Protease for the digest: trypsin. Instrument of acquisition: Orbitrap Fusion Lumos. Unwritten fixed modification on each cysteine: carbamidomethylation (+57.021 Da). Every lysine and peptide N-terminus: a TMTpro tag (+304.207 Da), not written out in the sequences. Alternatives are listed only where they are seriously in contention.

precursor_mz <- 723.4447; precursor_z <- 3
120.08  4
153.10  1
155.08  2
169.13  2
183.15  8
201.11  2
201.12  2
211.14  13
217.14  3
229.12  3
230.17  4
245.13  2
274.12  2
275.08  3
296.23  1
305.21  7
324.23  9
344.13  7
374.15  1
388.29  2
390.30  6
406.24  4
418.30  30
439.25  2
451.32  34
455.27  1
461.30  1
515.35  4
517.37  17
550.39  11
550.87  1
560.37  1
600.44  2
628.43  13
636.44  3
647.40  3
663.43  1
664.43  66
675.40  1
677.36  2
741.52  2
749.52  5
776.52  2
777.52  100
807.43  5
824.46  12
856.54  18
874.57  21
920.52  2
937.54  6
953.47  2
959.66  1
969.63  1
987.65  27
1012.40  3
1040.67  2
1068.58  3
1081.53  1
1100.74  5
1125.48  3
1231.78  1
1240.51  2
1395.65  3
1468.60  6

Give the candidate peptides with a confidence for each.
IVFIPLLMLCNVK
Confidence: firm

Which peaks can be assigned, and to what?
451.32: y1
550.39: y2
824.46: y4
937.54: y5
1068.58: y6
418.30: b1
517.37: b2
664.43: b3
777.52: b4
874.57: b5
987.65: b6
1100.74: b7
1231.78: b8
647.40: y3-NH3
807.43: y4-NH3
920.52: y5-NH3
390.30: a1
636.44: a3
749.52: a4
959.66: a6
183.15: int IP-CO
211.14: int IP
217.14: int LM-CO
245.13: int LM
274.12: int LC
275.08: int CN
324.23: int IPL
374.15: int CNV
455.27: int PLLM
120.08: Imm-F
305.21: cleaved tag

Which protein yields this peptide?
Equilibrative nucleoside transporter 1 (Slc29a1, Q9JIM1), residues 369 to 381.

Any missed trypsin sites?
None.

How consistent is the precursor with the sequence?
0.0 ppm, based on a calculated m/z of 723.4447.

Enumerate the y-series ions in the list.
y1, y2, y4, y5 and y6.